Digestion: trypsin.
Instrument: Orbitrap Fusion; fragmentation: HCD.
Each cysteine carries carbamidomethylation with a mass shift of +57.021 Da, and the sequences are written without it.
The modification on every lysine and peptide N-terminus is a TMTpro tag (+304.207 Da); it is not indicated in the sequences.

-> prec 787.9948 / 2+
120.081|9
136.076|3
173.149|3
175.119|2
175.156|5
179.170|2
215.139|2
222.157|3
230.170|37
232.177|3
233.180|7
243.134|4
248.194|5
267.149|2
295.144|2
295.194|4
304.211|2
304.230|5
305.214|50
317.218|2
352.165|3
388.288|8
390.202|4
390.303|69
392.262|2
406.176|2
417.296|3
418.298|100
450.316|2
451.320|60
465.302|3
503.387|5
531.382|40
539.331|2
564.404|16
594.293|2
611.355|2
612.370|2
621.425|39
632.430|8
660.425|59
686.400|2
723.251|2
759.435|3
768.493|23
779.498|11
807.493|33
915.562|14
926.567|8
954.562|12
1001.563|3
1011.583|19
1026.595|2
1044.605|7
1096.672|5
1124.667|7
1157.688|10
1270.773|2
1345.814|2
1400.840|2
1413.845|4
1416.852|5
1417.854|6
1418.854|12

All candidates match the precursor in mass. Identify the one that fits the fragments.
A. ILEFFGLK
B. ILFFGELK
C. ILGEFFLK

(A)

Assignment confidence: 0.99
What each peak is: immonium F 120.081, int(LE-28) 215.139, int(LE) 243.134, int(FF-28) 267.149, int(FF) 295.144, intact tag 305.214, int(FFG) 352.165, int(LEF) 390.202, a(1) 390.303, b(1) 418.298, y(1) 451.320, a(2) 503.387, b(2) 531.382, y(2) 564.404, y(3) 621.425, a(3) 632.430, b(3) 660.425, y(4) 768.493, a(4) 779.498, b(4) 807.493, y(5) 915.562, a(5) 926.567, b(5) 954.562, b(6) 1011.583, y(6)-18 1026.595, y(6) 1044.605, a(7) 1096.672, b(7) 1124.667, y(7) 1157.688